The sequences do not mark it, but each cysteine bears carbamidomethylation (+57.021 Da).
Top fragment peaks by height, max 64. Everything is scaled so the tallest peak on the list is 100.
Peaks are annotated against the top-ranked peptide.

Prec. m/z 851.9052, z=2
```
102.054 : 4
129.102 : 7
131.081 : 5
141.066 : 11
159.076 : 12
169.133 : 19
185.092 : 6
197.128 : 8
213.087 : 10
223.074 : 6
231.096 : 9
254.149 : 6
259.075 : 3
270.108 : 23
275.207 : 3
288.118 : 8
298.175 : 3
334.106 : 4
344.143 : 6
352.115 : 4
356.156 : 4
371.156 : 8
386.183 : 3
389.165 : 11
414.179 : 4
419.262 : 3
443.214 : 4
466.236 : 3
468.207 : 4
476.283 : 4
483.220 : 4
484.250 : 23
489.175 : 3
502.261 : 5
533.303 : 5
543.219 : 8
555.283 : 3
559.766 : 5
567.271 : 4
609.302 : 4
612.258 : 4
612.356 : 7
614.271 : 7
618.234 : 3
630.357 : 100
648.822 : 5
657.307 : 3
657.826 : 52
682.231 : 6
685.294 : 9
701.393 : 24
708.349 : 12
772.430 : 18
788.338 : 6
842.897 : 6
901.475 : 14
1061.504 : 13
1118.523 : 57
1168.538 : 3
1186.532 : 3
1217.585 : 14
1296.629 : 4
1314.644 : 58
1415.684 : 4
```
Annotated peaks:
mz,ion
275.21,y2 +KK
419.26,y4 +GS
476.28,y5 +G
533.30,y6 +G
630.36,y7 +P
701.39,y8 +A
772.43,y9 +A
901.48,y10 +E
1061.50,y11 +C
1118.52,y12 +G
559.77,y12++
1217.59,y13 +V
609.30,y13++
1314.64,y14 +P
657.83,y14++
1415.68,y15 +T
708.35,y15++
159.08,b2 +GT
288.12,b3 +E
389.17,b4 +T
129.10,y1-H2O
1296.63,y14-H2O
648.82,y14-H2O++
141.07,b2-H2O
270.11,b3-H2O
371.16,b4-H2O
468.21,b5-H2O
567.27,b6-H2O
131.08,a2
842.90,p-H2O++
169.13,int PV-CO
197.13,int PV
213.09,int TE-H2O
231.10,int TE
254.15,int PVG
298.18,int TPV
356.16,int PGGGS
414.18,int PVGC
484.25,int PGGGSK
543.22,int PVGCE
102.05,E immonium
Possible sequences:
* GTETPVGCEAAPGGGSKK	confident, 99%
Mods: only the fixed ones; Chemical formula: C69H115N21O27S; Precursor mass error: -2.0 ppm; Cleavages seen: 14 of 17; Precursor neutral mass: 1701.796 Da

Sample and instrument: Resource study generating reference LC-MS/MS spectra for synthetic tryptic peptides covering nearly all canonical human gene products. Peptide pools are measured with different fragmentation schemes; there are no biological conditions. The sample: run type: standard. Fragmentation was carried out by HCD. Origin: chemical peptide synthesis.